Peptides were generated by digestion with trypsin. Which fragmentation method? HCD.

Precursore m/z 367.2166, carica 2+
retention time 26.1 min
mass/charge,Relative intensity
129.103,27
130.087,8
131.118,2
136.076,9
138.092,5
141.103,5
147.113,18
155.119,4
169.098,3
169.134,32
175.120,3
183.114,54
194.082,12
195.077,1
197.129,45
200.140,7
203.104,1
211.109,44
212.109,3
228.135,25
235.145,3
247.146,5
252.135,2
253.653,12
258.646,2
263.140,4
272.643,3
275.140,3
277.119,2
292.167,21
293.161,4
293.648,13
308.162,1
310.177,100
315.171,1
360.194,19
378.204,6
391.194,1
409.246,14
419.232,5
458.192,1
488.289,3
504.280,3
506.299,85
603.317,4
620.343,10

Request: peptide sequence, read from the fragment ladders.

The precursor appears at m/z 367.2166 with charge 2+; its neutral mass is 732.419 Da.

Series: y; read from: C-terminus; start: water plus a proton (19.018):
y1 147.113: +128.095 = K
y2 310.177: +163.064 = Y
y3 409.246: +99.069 = V
y4 506.299: +97.053 = P
y5 620.343: +114.044 = N
From: last y ion; to: whole peptide (MH+); difference: 113.08 = L/I

The peptide matched here is LNPVYK; its mass is calculated as 732.417 Da. These steps cannot tell L from I.

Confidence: very high
Annotated peaks: 310.177 y_2, 506.299 y_4, 197.129 PV internal, 211.109 b_2-NH3, 169.134 PV-CO internal, 129.103 y_1-H2O, 228.135 b_2, 292.167 y_2-H2O, 360.194 PVY internal, 147.113 y_1, 409.246 y_3, 253.653 y_4^2+, 620.343 y_5, 136.076 imm(Y), 130.087 y_1-NH3, 200.140 a_2, 603.317 y_5-NH3, 263.140 VY internal, 235.145 VY-CO internal, 488.289 y_4-H2O, 308.162 b_3-NH3